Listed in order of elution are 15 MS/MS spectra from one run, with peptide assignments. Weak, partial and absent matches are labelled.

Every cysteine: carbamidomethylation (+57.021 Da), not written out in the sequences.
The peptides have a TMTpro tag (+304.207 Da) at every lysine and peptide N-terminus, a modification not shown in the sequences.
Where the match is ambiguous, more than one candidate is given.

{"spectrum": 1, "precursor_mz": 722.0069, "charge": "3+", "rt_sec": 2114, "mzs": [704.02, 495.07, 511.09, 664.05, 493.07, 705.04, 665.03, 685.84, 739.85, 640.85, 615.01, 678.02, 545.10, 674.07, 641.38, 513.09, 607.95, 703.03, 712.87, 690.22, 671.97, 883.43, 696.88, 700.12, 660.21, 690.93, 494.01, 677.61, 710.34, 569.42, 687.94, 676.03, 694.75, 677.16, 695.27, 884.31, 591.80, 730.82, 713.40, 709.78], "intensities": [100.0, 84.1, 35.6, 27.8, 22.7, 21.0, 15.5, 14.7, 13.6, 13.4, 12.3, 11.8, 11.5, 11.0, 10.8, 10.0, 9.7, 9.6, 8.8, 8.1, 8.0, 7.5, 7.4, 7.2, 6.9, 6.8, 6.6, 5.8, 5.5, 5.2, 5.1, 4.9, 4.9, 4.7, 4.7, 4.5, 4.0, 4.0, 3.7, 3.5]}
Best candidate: GPTPGEHGSGVPHDGSEQGG at M+1
Match confidence: 45%
Peak annotations: y(9) at 883.43, b(11)++ at 640.85, y(9) isotope at 884.31

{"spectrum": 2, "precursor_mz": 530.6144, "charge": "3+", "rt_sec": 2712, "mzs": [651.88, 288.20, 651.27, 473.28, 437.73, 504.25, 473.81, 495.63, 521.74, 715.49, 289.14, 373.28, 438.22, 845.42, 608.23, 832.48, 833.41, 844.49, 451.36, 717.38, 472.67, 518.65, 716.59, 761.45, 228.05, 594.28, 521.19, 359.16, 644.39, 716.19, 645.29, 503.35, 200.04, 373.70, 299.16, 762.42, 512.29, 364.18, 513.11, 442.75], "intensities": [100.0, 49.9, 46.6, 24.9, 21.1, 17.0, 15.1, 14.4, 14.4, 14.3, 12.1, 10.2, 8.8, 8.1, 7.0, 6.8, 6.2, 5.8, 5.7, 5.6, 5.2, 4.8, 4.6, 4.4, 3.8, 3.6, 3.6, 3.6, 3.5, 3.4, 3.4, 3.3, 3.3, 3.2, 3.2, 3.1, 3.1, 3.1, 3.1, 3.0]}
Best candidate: ESSHEALQDLR at M+1
Match confidence: 99%
From protein: histidine kinase (KY5_6620, A0A291QJA7) | Organism: Streptomyces formicae
Peak annotations: y(2) at 288.20, y(5) at 644.39, y(6) at 715.49, y(7) at 844.49, b(3) at 608.23, b(4)++ at 373.28, b(5)++ at 437.73, b(6)++ at 473.28, b(9)++ at 651.27, b(2)-H2O at 503.35, b(2)-NH3 at 504.25, a(4) at 717.38

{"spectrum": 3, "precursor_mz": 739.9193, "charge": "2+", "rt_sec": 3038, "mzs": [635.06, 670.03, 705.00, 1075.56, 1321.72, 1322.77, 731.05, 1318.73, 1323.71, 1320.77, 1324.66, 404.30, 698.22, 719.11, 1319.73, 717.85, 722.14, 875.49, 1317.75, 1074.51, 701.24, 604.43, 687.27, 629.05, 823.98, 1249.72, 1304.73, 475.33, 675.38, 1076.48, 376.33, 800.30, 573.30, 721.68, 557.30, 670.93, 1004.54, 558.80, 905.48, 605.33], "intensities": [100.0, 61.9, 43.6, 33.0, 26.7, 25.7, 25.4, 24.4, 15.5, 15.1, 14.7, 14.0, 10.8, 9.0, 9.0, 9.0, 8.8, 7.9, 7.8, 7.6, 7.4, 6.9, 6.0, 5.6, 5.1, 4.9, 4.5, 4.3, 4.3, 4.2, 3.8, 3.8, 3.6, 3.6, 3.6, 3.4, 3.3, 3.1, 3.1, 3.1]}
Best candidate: VAEATQ[Deamidated]QTIGR
Match confidence: 35%
Alternative assignments: VAEATQQTIGR at M+1 (prob. 15%)
The 1 Da shift has two readings: isotope or deamidation.
Peak annotations (best match): y(8) at 875.49, y(9) at 1004.54, y(10) at 1075.56, b(1) at 404.30, b(2) at 475.33, b(3) at 604.43, b(4) at 675.38, b(6) at 905.48, b(10) at 1304.73, y(5)-NH3 at 557.30, a(1) at 376.33, p-H2O++ at 731.05, b(3) isotope at 605.33, y(10) isotope at 1076.48

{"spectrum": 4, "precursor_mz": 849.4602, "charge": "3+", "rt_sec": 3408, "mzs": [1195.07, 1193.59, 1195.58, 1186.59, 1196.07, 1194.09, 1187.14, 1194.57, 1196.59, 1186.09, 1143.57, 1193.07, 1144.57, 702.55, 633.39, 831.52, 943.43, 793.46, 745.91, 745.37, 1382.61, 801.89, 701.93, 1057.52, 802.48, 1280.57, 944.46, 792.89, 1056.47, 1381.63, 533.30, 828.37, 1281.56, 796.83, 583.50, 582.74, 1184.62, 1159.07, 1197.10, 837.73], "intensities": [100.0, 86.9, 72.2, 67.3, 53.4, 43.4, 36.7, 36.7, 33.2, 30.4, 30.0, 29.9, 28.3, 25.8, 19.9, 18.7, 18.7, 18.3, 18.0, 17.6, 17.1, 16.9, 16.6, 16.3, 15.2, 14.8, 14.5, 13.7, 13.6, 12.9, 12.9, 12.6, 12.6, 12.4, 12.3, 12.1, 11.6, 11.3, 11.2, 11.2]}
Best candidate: AKEQVTHSLVYNYNDR at M+1
Match confidence: 90%
From protein: Large ribosomal subunit protein bL20 (rplT, A0ABY3WWE1) | Organism: Streptomyces formicae
Peak annotations: y(7) at 943.43, y(8) at 1056.47, y(9) at 1143.57, y(10) at 1280.57, y(11) at 1381.63, b(4)++ at 533.30, b(5)++ at 582.74, b(6)++ at 633.39, b(7)++ at 701.93, b(8)++ at 745.91, b(9)++ at 801.89, b(15)++ at 1186.59, y(10) isotope at 1281.56

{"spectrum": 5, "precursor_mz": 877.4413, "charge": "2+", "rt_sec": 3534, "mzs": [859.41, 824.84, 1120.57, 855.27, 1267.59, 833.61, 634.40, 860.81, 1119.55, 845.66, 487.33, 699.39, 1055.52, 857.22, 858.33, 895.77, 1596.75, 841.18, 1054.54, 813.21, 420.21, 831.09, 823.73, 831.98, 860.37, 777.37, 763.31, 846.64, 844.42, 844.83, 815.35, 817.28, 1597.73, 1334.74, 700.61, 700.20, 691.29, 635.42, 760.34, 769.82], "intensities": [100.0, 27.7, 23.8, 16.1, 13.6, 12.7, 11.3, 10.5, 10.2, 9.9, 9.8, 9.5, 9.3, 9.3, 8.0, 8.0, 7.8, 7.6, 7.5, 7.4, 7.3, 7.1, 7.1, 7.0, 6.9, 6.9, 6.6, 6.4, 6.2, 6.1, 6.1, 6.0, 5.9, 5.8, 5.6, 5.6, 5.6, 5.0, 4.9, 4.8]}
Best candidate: DVDGYAEPDALQR at M+1
Match confidence: 75%
Peak annotations: y(4) at 487.33, y(6) at 699.39, y(10) at 1119.55, b(1) at 420.21, b(3) at 634.40, b(4) at 691.29, b(7) at 1054.54, b(3) isotope at 635.42, y(6) isotope at 700.20

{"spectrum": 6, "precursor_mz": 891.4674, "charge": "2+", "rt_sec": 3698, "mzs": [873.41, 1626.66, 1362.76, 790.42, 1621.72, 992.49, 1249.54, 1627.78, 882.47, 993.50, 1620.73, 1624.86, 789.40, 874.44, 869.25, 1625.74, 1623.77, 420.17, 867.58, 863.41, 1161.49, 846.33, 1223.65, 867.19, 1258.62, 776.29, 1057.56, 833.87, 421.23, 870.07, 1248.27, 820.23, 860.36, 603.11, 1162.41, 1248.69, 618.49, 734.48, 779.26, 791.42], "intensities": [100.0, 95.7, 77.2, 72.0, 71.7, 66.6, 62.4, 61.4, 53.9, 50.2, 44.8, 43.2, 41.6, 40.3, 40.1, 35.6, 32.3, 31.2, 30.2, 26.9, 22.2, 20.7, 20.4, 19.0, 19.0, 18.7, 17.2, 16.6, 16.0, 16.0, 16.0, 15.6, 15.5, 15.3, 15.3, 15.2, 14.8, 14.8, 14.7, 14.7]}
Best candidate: DLSGTVDTEAELAR at M+1
Match confidence: 75%
Peak annotations: y(7) at 789.40, y(11) at 1161.49, y(12) at 1248.27, b(1) at 420.17, b(7) at 992.49, b(7) isotope at 993.50, y(11) isotope at 1162.41

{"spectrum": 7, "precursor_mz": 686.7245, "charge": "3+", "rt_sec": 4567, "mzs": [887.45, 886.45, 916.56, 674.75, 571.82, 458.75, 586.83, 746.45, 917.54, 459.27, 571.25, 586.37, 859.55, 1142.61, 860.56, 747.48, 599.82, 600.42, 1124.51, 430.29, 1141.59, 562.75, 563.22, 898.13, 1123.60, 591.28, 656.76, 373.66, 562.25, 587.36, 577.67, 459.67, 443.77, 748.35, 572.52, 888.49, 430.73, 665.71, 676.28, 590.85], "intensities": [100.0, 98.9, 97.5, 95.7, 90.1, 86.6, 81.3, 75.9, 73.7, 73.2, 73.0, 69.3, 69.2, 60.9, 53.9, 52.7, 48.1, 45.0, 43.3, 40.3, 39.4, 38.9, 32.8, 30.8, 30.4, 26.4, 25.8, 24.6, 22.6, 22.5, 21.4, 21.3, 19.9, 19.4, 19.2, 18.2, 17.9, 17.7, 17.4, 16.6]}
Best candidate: EALQIGPGTPIITTDAR at M+1
Match confidence: 90%
Peak annotations: y(5) at 563.22, y(6) at 676.28, y(8) at 886.45, y(8)++ at 443.77, y(11) at 1141.59, y(11)++ at 571.25, y(12)++ at 599.82, y(13)++ at 656.76, b(4) at 746.45, b(5) at 859.55, b(6) at 916.56, b(9)++ at 586.83, y(11)-H2O++ at 562.25, y(12)-H2O++ at 590.85

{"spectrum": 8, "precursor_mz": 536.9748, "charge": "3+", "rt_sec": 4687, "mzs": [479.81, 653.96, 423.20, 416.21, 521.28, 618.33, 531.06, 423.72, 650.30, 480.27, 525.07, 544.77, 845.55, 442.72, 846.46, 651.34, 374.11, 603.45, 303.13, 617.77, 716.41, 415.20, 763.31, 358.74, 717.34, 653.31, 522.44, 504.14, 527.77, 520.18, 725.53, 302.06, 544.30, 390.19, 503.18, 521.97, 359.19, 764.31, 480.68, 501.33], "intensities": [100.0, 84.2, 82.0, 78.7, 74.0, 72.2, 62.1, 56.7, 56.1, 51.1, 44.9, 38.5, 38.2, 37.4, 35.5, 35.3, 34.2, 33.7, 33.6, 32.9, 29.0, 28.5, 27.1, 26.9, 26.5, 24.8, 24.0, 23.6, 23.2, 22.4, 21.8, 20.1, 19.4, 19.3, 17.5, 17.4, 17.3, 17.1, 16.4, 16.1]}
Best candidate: QVALELEFAQR at M+1
Match confidence: 99%
From protein: Putative peptidase (KY5_4292c, A0A291QBY5) | Organism: Streptomyces formicae
Peak annotations: y(2) at 303.13, y(3) at 374.11, y(4) at 521.28, y(5) at 650.30, y(6) at 763.31, b(3) at 603.45, b(4) at 716.41, b(4)++ at 358.74, b(5) at 845.55, b(5)++ at 423.20, b(6)++ at 479.81, b(7)++ at 544.77, b(8)++ at 618.33, b(9)++ at 653.31, y(8)++ or y(4)-H2O at 503.18, y(6) isotope at 764.31

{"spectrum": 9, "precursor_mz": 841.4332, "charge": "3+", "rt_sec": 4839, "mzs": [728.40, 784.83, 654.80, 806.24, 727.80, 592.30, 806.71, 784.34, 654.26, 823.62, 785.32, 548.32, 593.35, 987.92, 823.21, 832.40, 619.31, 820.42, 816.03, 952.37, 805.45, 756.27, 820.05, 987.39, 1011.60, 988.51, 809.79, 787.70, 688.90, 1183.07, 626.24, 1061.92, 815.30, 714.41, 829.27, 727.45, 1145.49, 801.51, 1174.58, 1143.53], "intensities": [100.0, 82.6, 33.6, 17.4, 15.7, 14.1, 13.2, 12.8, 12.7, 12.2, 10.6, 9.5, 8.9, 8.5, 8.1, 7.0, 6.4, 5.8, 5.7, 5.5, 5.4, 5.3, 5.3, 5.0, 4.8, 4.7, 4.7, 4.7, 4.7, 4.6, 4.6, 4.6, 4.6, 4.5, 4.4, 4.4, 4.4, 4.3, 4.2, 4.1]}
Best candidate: VAGGPDSAADFSMGVVHAPYLR at M+1
Match confidence: 90%
From protein: Putative secreted protein (KY5_4328c, A0A291QCW4) | Organism: Streptomyces formicae
Peak annotations: y(4) at 548.32, y(5) at 619.31, y(9) at 1011.60, y(12)++ at 688.90, b(6) at 801.51, b(10) at 1145.49, b(14)++ at 784.83, b(18)++ at 987.92

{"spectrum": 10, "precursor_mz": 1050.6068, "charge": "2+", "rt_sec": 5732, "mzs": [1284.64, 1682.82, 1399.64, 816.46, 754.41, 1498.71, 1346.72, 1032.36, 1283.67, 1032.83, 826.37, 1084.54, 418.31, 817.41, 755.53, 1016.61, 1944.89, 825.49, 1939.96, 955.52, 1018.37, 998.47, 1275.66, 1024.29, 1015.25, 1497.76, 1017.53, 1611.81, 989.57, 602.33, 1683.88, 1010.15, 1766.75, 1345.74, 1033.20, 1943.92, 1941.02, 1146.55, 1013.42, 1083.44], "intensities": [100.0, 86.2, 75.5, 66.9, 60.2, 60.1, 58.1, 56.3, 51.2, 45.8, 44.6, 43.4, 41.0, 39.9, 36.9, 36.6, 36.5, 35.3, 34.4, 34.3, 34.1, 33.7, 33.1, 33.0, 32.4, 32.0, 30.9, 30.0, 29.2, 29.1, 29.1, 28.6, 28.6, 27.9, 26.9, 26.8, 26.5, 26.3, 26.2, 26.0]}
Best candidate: IALVDTVEEAPGALGALR at M+1
Match confidence: 90%
From protein: Rossmann fold nucleotide-binding protein (KY5_5805c, A0A291QHA3) | Organism: Streptomyces formicae
Peak annotations: y(8) at 754.41, y(9) at 825.49, y(11) at 1083.44, y(13) at 1283.67, y(15) at 1497.76, b(1) at 418.31, b(3) at 602.33, b(5) at 816.46, b(7) at 1016.61, b(10) at 1345.74, y(8) isotope at 755.53, b(5) isotope at 817.41

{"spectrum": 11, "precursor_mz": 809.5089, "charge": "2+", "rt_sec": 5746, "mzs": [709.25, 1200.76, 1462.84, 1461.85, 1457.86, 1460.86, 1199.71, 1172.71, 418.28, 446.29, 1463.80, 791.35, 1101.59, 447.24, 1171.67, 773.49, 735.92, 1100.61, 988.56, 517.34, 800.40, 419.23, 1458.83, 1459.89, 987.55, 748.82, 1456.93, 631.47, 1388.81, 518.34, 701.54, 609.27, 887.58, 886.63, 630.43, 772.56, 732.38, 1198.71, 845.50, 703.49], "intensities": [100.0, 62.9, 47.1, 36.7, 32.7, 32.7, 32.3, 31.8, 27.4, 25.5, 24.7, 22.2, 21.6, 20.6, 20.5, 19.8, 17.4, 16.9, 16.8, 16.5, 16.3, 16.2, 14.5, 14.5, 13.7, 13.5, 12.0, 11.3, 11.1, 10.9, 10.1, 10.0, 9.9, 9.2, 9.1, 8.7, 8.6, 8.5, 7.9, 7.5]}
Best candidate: IVIAAIGLDGTLR at M+2
Match confidence: 70%
Peak annotations: y(4) at 446.29, y(12) at 1198.71, b(1) at 418.28, b(2) at 517.34, b(3) at 630.43, b(4) at 701.54, b(5) at 772.56

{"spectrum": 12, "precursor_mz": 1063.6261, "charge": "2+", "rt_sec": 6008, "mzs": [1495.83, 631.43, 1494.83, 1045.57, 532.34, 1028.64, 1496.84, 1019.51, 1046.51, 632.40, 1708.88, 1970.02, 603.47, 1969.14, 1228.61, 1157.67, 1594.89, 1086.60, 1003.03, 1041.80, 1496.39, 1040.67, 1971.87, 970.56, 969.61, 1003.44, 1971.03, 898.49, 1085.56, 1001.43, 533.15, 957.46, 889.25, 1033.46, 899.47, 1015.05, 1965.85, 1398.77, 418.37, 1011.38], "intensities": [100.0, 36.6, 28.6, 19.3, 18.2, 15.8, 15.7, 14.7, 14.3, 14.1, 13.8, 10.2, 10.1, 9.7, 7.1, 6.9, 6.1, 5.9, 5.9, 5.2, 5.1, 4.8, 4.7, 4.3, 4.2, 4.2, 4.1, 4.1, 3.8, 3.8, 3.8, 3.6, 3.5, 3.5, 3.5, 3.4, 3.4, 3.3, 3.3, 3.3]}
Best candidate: LNVPGLAAGANLVAQ[Deamidated]ISGR
Match confidence: 90%
From protein: Viral protein TPX (KY5_3329c, A0A291QA24) | Organism: Streptomyces formicae
Peak annotations: y(11) at 1086.60, y(12) at 1157.67, y(13) at 1228.61, y(15) at 1398.77, y(16) at 1495.83, y(17) at 1594.89, y(18) at 1708.88, b(1) at 418.37, b(2) at 532.34, b(3) at 631.43, b(6) at 898.49, b(7) at 969.61, b(8) at 1040.67, b(13) at 1494.83, a(3) at 603.47, b(2) isotope at 533.15

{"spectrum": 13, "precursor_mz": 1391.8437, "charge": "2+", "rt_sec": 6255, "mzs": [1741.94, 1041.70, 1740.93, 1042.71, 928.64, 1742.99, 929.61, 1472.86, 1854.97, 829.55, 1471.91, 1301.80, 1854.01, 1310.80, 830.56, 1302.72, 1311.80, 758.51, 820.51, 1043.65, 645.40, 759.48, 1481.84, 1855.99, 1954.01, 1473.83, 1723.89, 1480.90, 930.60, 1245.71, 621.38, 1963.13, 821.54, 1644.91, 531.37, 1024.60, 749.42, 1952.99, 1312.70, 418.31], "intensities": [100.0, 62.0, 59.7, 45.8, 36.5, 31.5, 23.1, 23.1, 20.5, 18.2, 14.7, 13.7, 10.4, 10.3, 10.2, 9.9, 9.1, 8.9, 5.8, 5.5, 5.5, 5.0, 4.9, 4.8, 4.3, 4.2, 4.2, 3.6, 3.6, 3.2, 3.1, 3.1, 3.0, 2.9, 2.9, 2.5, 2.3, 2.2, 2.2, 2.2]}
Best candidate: ILNLAVIPGDGIGPEVVAQGLK at M+1
Match confidence: 99%
From protein: 3-isopropylmalate dehydrogenase (leuB, A0A291QGM3) | Organism: Streptomyces formicae
Peak annotations: y(3) at 621.38, y(4) at 749.42, y(5) at 820.51, y(10) at 1301.80, y(12) at 1471.91, y(15) at 1740.93, y(16) at 1854.01, y(17) at 1952.99, b(1) at 418.31, b(2) at 531.37, b(3) at 645.40, b(4) at 758.51, b(5) at 829.55, b(6) at 928.64, b(7) at 1041.70, b(10) at 1310.80, b(12) at 1480.90, y(15)-NH3 at 1723.89, b(7)-NH3 at 1024.60, b(4) isotope at 759.48, y(5) isotope at 821.54, b(5) isotope at 830.56, b(6) isotope at 929.61, b(7) isotope at 1042.71, y(10) isotope at 1302.72, b(10) isotope at 1311.80

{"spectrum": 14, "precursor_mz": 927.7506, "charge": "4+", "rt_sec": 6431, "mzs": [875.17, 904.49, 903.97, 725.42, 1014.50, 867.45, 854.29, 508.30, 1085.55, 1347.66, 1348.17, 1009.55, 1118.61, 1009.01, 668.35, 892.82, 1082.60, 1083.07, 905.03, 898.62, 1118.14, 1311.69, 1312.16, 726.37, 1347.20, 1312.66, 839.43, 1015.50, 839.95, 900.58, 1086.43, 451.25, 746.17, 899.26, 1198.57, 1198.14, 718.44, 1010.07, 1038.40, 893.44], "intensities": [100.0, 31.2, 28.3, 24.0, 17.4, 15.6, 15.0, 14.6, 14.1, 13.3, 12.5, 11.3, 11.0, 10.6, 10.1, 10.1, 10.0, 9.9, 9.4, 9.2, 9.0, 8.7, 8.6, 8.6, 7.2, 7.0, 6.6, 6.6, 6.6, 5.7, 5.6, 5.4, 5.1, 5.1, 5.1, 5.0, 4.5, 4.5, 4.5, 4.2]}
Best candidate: EKFPLIVELEPLFACNLACEGCGK at M+1
Match confidence: 98%
From protein: Radical SAM protein required for addition of adenosine to hopane skeleton, HpnH (KY5_7139, A0A291QKV4) | Organism: Streptomyces formicae
Peak annotations: y(1) at 451.25, y(2) at 508.30, y(3) at 668.35, y(4) at 725.42, y(5) at 854.29, y(6) at 1014.50, y(7) at 1085.55, y(8) at 1198.57, y(21)++ at 1348.17, b(7)++ at 718.44, b(9)++ at 839.43, b(10)++ at 904.49, b(12)++ at 1009.55, b(13)++ at 1082.60, b(14)++ at 1118.61, b(15)++ at 1198.14, b(17)++ at 1311.69, b(18)++ at 1347.20, y(13)-H2O++ at 893.44, y(4) isotope at 726.37, y(7) isotope at 1086.43

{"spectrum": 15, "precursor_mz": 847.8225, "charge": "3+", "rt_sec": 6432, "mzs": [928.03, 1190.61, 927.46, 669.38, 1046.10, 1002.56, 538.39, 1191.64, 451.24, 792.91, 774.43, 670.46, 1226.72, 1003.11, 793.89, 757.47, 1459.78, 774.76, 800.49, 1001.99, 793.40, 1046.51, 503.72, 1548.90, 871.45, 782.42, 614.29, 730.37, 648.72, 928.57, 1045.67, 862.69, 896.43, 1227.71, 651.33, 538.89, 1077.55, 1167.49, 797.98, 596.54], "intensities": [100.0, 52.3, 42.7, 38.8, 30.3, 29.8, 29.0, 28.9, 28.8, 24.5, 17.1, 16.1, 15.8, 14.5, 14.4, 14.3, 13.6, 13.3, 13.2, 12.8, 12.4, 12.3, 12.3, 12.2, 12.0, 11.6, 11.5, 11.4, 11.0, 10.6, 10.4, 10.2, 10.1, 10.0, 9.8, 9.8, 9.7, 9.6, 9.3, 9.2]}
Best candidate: DVTGTVEAIPLIASSIMSK at M+1
Match confidence: 90%
Peak annotations: y(1) at 451.24, y(2) at 538.39, y(3) at 669.38, y(4) at 782.42, b(8) at 1077.55, b(9) at 1190.61, b(12)++ at 757.47, b(13)++ at 792.91, b(17)++ at 1001.99, b(18)++ at 1045.67, y(3)-H2O at 651.33, b(16)-H2O++ at 928.03, y(3) isotope at 670.46, b(9) isotope at 1191.64

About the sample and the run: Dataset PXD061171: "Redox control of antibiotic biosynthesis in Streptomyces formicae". Sample origin: Streptomyces formicae. Recorded for this sample: material: whole-cell biomass; medium: SFM agar; time: 5 days growth. Proteolysis was carried out with trypsin. Instrument used: Orbitrap Eclipse. Fragmentation used: CID. Expect fragment mass errors of up to 0.5 m/z.